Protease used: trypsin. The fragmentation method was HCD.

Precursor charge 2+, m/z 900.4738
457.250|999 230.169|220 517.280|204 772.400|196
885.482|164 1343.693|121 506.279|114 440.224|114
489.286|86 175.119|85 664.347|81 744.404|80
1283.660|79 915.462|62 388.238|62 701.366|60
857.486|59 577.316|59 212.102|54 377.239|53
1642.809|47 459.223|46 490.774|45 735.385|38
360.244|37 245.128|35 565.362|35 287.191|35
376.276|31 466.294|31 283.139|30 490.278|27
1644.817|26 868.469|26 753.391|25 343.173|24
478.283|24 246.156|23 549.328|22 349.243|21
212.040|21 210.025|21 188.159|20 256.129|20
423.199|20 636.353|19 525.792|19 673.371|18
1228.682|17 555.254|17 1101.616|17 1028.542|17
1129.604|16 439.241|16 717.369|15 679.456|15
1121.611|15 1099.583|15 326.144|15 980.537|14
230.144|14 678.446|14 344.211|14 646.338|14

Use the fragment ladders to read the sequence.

The precursor's neutral mass is 1798.933 Da, given m/z 900.4738 and charge 2+.

y ions in order from the C-terminus, measured from water plus a proton (19.018):
y1 175.119: +156.101 = R
y2 246.156: +71.037 = A
y4 457.250: +211.094 = tentatively N + P, order unknown
y? 915.462: +458.212 = unidentified residues
y? 1028.542: +113.080 = L/I
y? 1099.583: +71.041 = A
y? 1283.660: +184.077 = tentatively P + S, order unknown
From the final y ion to the full peptide (MH+): 516.28 = tentatively T + W, after taking off the terminal +229.16, order unknown

The b-ion series, read from the N-terminus, with a start of 1.007 (one proton):
b1 287.191: +286.184 = G with the terminal +229.16
b2 388.238: +101.047 = T
b3 517.280: +129.042 = E
b5 701.366: +184.086 = tentatively P + S, order unknown
b6 772.400: +71.034 = A
b7 885.482: +113.082 = L/I
b9 1129.604: +244.122 = tentatively F + P, or L/I + M, order unknown
b10 1228.682: +99.078 = V
b11 1343.693: +115.011 = D

What the steps support is [TMT6plex]-GTE{184.086}AL{244.122}VD{211.094}AR; they leave the rest open. I and L are not distinguished.

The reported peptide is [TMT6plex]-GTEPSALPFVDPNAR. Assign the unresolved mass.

184.086: PS, 184.085 by calculation
244.122: PF, 244.121 by calculation
211.094: PN, 211.096 by calculation
Whole peptide: calculated 1798.942 Da, measured 1798.933.

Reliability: secure
Peak annotations:
m/z 457.250: y4
m/z 230.169: cleaved tag
m/z 517.280: b3
m/z 772.400: b6
m/z 885.482: b7
m/z 1343.693: b11
m/z 440.224: y4-NH3
m/z 489.286: a3
m/z 175.119: y1
m/z 744.404: a6
m/z 1283.660: y12
m/z 915.462: y8
m/z 388.238: b2
m/z 701.366: b5
m/z 857.486: a7
m/z 212.102: PN internal
m/z 459.223: PFVD internal
m/z 360.244: a2
m/z 245.128: PF internal
m/z 287.191: b1
m/z 283.139: PNA internal
m/z 343.173: y3-NH3
m/z 246.156: y2
m/z 256.129: PSA internal
m/z 673.371: a5
m/z 1228.682: b10
m/z 555.254: y5-NH3
m/z 1101.616: a9
m/z 1028.542: y9
m/z 1129.604: b9
m/z 439.241: y4-H2O
m/z 1099.583: y10